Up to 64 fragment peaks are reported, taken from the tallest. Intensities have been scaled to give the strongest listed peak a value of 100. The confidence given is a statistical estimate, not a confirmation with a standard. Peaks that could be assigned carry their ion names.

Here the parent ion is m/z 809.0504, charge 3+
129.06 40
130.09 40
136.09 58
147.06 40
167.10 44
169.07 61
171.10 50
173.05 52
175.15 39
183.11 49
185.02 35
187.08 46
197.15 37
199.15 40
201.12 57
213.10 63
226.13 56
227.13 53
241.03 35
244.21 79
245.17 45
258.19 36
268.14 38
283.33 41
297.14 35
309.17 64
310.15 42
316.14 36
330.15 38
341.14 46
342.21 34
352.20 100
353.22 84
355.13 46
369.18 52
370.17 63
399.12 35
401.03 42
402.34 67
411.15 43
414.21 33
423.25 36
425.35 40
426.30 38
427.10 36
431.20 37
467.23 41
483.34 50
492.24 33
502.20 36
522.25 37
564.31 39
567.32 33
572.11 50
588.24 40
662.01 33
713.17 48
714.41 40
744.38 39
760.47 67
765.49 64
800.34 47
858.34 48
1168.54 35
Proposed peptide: no confident match
Observed mass: 2424.129 Da

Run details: This sample is of Mus musculus origin. Instrument = Orbitrap Fusion Lumos. Fragments were measured at unit resolution, so match them within 0.5 m/z.